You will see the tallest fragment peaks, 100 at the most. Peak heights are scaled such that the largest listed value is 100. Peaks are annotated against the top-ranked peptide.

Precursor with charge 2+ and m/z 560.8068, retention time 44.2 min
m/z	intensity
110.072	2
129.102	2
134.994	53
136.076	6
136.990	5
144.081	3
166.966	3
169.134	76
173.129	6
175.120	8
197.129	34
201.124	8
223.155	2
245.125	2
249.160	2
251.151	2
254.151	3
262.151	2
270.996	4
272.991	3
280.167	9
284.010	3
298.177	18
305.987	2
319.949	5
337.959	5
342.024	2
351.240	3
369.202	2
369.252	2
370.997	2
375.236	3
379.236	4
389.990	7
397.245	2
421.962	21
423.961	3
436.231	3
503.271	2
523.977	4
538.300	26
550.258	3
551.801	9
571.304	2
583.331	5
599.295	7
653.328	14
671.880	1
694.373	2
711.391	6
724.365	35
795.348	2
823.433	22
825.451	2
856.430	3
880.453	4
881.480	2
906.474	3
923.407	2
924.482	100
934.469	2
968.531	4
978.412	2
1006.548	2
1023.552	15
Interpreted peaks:
175.120 → y1 +R
262.151 → y2 +S
375.236 → y3 +I
538.300 → y4 +Y
653.328 → y5 +D
724.365 → y6 +A
823.433 → y7 +V
924.482 → y8 +T
1023.552 → y9 +V
197.129 → b2 +PV
298.177 → b3 +T
397.245 → b4 +V
245.125 → y2-17
906.474 → y8-18
503.271 → y9-18^2
280.167 → b3-18
379.236 → b4-18
169.134 → a2
369.252 → a4
551.801 → precursor-18^2
173.129 → int(VT-28)
201.124 → int(VT)
136.076 → imm(Y)
Top hit: PVTVADYISR, 99%
Calculated mass: 1119.5924 Da
Backbone bonds with an ion: 9 of 9
Protein match: RNA-binding protein FXR2 (FXR2, P51116)
Protein positions: 608-617
Taxon: Homo sapiens
Observed mass: 1119.599 Da

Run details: Sample source (organism): Homo sapiens. Precursor fragmentation: HCD.